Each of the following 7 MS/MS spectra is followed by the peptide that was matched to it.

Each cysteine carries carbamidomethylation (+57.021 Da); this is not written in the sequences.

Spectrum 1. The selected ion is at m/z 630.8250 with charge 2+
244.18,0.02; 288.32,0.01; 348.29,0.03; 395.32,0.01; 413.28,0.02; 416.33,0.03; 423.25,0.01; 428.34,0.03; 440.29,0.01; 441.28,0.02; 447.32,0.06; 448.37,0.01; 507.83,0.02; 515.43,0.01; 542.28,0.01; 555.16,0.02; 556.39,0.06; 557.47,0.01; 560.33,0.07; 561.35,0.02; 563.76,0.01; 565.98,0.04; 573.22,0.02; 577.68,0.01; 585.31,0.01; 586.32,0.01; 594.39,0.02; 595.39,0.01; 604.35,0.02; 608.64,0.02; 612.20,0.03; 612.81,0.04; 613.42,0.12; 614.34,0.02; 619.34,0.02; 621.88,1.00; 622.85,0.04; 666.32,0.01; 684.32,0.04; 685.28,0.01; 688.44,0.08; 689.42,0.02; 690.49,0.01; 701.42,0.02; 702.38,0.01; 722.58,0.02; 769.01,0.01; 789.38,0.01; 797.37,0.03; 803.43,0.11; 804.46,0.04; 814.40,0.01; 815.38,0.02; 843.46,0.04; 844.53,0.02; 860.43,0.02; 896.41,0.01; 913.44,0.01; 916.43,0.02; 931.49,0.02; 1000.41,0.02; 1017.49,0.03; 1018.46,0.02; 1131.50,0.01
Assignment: QDTIDGAIVNSK (confidence 0.99)
Intensity explained: 68%
Bond coverage: 7 of 11
Source protein: Dolichyl-diphosphooligosaccharide--protein glycosyltransferase subunit 1 (CGI_10023346, K1QB65)
Precursor neutral mass: 1259.635 Da
Order taken from the database: Q1-D2, G6-A7, N10-K12
Marked peaks: 348.29 (y(3)); 447.32 (y(4)); 560.33 (y(5)); 688.44 (y(7)); 803.43 (y(8)); 916.43 (y(9)); 1017.49 (y(10)); 573.22 (b(5)); 613.42 (y(6)-H2O); 441.28 (b(4)-NH3); 612.20 (b(6)-H2O); 684.32 (b(7)-NH3); 797.37 (b(8)-NH3); 621.88 (p-H2O^2); 448.37 (y(4) 13C); 561.35 (y(5) 13C); 685.28 (b(7)-NH3 13C); 689.42 (y(7) 13C); 804.46 (y(8) 13C); 1018.46 (y(10) 13C)

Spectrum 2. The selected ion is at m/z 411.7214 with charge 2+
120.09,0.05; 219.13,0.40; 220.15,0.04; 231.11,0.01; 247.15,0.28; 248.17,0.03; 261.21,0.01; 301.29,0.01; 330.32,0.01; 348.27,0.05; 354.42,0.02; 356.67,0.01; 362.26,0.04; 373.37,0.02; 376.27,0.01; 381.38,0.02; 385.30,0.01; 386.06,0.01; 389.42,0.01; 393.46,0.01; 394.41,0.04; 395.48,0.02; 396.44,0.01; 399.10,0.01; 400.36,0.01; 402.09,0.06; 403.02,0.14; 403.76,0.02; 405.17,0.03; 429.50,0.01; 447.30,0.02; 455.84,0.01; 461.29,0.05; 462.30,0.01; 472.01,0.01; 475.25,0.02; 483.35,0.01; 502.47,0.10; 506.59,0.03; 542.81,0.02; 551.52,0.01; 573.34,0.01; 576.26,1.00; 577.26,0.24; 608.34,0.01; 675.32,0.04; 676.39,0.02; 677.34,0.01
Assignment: FVDLSNK (confidence 0.99)
Intensity explained: 74%
Bond coverage: 4 of 6
Precursor neutral mass: 821.428 Da
Order taken from the database: S5-K7
Marked peaks: 348.27 (y(3)); 461.29 (y(4)); 576.26 (y(5)); 675.32 (y(6)); 247.15 (b(2)); 362.26 (b(3)); 219.13 (a(2)); 403.02 (p-H2O^2); 462.30 (y(4) 13C); 577.26 (y(5) 13C)

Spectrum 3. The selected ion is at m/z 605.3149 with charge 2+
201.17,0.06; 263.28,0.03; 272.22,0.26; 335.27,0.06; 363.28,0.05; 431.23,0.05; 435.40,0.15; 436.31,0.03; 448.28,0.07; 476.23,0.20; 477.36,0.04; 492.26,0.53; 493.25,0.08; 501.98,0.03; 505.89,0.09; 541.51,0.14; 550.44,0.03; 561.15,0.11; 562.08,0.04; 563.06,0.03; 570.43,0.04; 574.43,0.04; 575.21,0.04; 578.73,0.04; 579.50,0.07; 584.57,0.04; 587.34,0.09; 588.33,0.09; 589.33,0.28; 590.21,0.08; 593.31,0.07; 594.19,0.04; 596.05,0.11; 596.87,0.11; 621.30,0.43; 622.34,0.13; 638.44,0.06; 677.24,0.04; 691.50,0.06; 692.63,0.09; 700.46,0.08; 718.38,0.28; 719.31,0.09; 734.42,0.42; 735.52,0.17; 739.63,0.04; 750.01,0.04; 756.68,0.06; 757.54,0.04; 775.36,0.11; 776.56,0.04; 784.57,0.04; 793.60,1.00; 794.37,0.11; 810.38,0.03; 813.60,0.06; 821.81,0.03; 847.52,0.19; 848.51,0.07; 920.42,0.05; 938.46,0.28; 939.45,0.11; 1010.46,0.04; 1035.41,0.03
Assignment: AGAYLLEGYPR (confidence 0.99)
Intensity explained: 62%
Bond coverage: 9 of 10
Precursor neutral mass: 1208.615 Da
Order taken from the database: A1-G2
Marked peaks: 272.22 (y(2)); 435.40 (y(3)); 492.26 (y(4)); 621.30 (y(5)); 734.42 (y(6)); 847.52 (y(7)); 1010.46 (y(8)); 505.89 (y(8)^2); 541.51 (y(9)^2); 363.28 (b(4)); 476.23 (b(5)); 589.33 (b(6)); 718.38 (b(7)); 775.36 (b(8)); 938.46 (b(9)); 1035.41 (b(10)); 700.46 (b(7)-H2O); 920.42 (b(9)-H2O); 335.27 (a(4)); 448.28 (a(5)); 436.31 (y(3) 13C); 477.36 (b(5) 13C); 493.25 (y(4) 13C); 590.21 (b(6) 13C); 622.34 (y(5) 13C); 719.31 (b(7) 13C); 735.52 (y(6) 13C); 776.56 (b(8) 13C); 848.51 (y(7) 13C); 939.45 (b(9) 13C)

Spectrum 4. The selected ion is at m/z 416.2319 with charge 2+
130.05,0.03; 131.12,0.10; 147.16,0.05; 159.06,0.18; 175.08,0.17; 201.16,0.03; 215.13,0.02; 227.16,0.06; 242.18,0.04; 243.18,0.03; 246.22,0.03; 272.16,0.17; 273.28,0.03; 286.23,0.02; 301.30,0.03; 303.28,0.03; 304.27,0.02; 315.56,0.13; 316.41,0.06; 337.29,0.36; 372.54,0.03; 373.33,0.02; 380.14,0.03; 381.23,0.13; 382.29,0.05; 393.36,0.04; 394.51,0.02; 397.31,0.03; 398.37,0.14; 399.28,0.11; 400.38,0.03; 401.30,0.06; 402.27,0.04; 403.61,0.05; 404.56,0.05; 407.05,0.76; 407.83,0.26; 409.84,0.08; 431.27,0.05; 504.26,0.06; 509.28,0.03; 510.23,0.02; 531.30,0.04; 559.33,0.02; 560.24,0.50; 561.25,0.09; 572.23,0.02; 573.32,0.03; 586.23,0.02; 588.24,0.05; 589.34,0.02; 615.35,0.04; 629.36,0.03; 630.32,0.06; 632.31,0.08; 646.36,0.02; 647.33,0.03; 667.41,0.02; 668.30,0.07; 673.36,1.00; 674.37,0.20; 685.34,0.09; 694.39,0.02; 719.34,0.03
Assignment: SAIENAVK (confidence 0.99)
Intensity explained: 61%
Bond coverage: 5 of 7
Precursor neutral mass: 830.449 Da
Order taken from the database: S1-A2, N5-A6
Marked peaks: 147.16 (y(1)); 246.22 (y(2)); 431.27 (y(4)); 560.24 (y(5)); 673.36 (y(6)); 337.29 (y(6)^2); 159.06 (b(2)); 272.16 (b(3)); 401.30 (b(4)); 586.23 (b(6)); 685.34 (b(7)); 130.05 (y(1)-NH3); 667.41 (b(7)-H2O); 668.30 (b(7)-NH3); 131.12 (a(2)); 407.05 (p-H2O^2); 561.25 (y(5) 13C); 674.37 (y(6) 13C)

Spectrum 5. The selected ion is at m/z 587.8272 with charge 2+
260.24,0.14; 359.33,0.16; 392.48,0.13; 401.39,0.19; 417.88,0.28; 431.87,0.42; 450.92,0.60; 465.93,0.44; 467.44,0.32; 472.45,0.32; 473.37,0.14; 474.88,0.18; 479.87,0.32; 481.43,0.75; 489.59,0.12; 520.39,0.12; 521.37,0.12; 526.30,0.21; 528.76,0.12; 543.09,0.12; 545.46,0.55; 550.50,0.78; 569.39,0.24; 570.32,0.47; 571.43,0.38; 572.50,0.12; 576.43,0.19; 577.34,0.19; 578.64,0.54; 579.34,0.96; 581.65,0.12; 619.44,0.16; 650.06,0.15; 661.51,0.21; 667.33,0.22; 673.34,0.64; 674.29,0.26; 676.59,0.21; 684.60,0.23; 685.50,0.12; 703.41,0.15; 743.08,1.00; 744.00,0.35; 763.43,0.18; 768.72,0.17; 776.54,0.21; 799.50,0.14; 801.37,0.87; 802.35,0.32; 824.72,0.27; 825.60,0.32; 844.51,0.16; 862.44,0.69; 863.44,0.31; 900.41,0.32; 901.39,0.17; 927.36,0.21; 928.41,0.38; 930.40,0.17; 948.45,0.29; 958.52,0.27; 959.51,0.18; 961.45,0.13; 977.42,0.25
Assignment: TDNCIVIVLK (confidence 0.98)
Intensity explained: 17%
Bond coverage: 7 of 9
Precursor neutral mass: 1173.640 Da
Order taken from the database: T1-D2, L9-K10
Marked peaks: 260.24 (y(2)); 359.33 (y(3)); 472.45 (y(4)); 571.43 (y(5)); 684.60 (y(6)); 844.51 (y(7)); 958.52 (y(8)); 479.87 (y(8)^2); 703.41 (b(6)); 578.64 (p-H2O^2); 473.37 (y(4) 13C); 572.50 (y(5) 13C); 685.50 (y(6) 13C); 959.51 (y(8) 13C)

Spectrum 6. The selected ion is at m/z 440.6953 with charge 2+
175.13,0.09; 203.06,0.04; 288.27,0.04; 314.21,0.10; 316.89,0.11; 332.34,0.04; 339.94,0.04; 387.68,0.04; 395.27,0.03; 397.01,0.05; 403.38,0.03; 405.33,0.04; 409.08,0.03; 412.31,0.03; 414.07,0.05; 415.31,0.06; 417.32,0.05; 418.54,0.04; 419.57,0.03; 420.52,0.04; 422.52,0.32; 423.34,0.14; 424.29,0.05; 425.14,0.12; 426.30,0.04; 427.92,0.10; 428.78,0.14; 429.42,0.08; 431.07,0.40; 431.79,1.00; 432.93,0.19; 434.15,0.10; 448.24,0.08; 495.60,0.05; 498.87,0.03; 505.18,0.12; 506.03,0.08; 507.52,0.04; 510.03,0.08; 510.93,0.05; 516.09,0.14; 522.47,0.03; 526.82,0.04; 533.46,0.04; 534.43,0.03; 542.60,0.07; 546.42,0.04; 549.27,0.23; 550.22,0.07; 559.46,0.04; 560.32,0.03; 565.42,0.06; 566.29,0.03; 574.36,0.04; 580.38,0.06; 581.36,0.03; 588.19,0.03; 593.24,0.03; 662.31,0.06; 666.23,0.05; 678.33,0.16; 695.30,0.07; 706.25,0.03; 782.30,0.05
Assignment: DSETCIR (confidence 0.95)
Intensity explained: 33%
Bond coverage: 5 of 6
Precursor neutral mass: 879.376 Da
Order taken from the database: D1-S2
Marked peaks: 175.13 (y(1)); 288.27 (y(2)); 448.24 (y(3)); 549.27 (y(4)); 678.33 (y(5)); 203.06 (b(2)); 593.24 (b(5)); 706.25 (b(6)); 314.21 (b(3)-H2O); 431.79 (p-H2O^2); 550.22 (y(4) 13C)

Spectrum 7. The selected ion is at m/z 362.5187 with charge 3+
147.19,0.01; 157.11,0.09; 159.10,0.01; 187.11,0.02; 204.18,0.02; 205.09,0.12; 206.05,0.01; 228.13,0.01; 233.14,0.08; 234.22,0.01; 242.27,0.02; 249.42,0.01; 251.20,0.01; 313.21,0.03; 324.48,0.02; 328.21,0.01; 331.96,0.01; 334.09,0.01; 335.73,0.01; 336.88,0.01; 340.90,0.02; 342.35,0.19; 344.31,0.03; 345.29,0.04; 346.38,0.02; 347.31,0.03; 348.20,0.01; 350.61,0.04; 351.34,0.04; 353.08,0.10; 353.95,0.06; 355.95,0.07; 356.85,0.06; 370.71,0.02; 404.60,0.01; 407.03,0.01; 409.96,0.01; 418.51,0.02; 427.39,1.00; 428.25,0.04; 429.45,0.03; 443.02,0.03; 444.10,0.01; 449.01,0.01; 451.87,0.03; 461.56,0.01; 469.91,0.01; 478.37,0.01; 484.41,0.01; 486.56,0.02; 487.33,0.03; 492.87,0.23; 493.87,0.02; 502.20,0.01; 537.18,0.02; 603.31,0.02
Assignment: TMLHNDNIK (confidence 0.95)
Intensity explained: 51%
Bond coverage: 3 of 8
Precursor neutral mass: 1084.534 Da
Order taken from the database: L3-H4, N5-K9
Marked peaks: 603.31 (y(5)); 427.39 (y(7)^2); 492.87 (y(8)^2); 233.14 (b(2)); 205.09 (a(2))

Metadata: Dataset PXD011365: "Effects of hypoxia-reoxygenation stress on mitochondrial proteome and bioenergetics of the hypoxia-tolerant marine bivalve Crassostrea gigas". Derived from Magallana gigas. Proteolytic enzyme: trypsin. MS2 resolution: low (0.5 m/z tolerance).